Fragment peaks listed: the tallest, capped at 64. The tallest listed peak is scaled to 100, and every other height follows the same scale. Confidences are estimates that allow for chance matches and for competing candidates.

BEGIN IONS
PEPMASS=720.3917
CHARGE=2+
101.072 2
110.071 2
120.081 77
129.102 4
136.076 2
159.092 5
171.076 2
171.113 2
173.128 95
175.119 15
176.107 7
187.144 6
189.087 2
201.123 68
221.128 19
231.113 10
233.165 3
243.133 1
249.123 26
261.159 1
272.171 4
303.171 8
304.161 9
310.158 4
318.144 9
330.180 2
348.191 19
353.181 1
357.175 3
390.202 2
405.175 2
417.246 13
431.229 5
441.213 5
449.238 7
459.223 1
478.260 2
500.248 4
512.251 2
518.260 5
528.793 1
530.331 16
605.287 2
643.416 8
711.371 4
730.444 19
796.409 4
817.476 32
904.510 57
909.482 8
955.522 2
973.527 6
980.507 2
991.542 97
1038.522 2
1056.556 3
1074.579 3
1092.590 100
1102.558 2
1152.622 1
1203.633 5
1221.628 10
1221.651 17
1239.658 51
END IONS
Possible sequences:
1) SLFTSSSSILLER | 99%
PTMs: none
Error: +1.4 ppm
Bonds covered: 11 of 12
Stretches of unproven order: S1-L2
Peaks accounted for: 120.081 (imm. F) | 171.076 (internal TS-H2O) | 173.128 (a2) | 175.119 (y1) | 189.087 (internal TS) | 201.123 (b2) | 221.128 (internal FT-CO) | 231.113 (internal FT-H2O) | 233.165 (internal LF-CO) | 243.133 (internal LE) | 249.123 (internal FT) | 261.159 (internal LF) | 304.161 (y2) | 330.180 (b3-H2O) | 348.191 (b3) | 417.246 (y3) | 431.229 (b4-H2O) | 449.238 (b4) | 518.260 (b5-H2O) | 530.331 (y4) | 605.287 (b6-H2O) | 643.416 (y5) | 730.444 (y6) | 817.476 (y7) | 904.510 (y8) | 973.527 (y9-H2O) | 991.542 (y9) | 1074.579 (y10-H2O) | 1092.590 (y10) | 1221.651 (y11-H2O) | 1239.658 (y11)

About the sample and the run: Origin (species): Arabidopsis thaliana. Recorded for this sample: strain: Col-0; material: root; treatment: biotin 150 µM, 1 h; extract: streptavidin pull-down of biotinylated proteins. The digesting enzyme was trypsin. Mass spectrometer: Q Exactive HF. These are deconvoluted peaks, so an ion of higher charge, the precursor included, can appear at its 1+ m/z.